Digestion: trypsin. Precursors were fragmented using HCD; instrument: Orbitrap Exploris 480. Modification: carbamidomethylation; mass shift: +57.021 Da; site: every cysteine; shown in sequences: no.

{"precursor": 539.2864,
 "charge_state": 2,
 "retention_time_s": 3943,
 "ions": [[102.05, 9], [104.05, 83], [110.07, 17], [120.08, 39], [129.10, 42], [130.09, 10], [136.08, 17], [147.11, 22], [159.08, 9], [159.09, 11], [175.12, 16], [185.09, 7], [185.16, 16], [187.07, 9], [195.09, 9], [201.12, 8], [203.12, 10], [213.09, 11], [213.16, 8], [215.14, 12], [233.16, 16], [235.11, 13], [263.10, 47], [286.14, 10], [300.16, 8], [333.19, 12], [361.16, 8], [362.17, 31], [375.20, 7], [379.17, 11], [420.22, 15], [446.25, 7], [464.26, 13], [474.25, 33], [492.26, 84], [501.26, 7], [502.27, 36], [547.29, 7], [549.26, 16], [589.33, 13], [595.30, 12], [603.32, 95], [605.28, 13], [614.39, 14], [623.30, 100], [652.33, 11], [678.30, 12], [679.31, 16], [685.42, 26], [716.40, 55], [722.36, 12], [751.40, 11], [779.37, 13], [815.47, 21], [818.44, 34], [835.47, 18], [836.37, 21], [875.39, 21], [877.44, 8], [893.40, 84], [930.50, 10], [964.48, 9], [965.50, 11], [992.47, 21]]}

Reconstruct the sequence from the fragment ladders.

For the precursor at m/z 539.2864 in charge state 2+, the neutral mass is 1076.558 Da.

y series, reading in from the C-terminus, initial value water plus a proton (19.018):
y1 175.12: +156.10 = R
y 502.27: +327.15 = a gap of unknown composition
y 603.32: +101.05 = T
y 716.40: +113.08 = L/I
y 815.47: +99.07 = V
y 930.50: +115.03 = D
The gap from the last y ion to the whole peptide (MH+) is 147.07, which corresponds to F

For the b series, read from the N-terminus and start from a proton (1.007):
b2 263.10: +262.09 = possibly D + F, or M + M
b3 362.17: +99.07 = V

Combined: FDVLT{327.15}R. These steps give only the mass of each gap. Leu and Ile weigh the same, so both are written L.

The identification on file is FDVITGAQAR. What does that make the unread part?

GAQA weighs 327.154, for the gap of 327.15.
Whole peptide: calculated 1076.561 Da, measured 1076.558.

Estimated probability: 0.99
Peak assignments: 120.08: immonium F | 175.12: y1 | 235.11: a2 | 263.10: b2 | 362.17: b3 | 502.27: y5 | 603.32: y6 | 716.40: y7 | 815.47: y8 | 930.50: y9
Likely interfering peptide: HGPSIMVGGTEESWK/3 at m/z 538.92, with 147.11: y1 | 195.09: b2 | 333.19: y2 | 379.17: b4 | 420.22: y3 | 492.26: b5 | 549.26: y4 | 623.30: b6 | 722.36: b7 | 893.40: y8 | 992.47: y9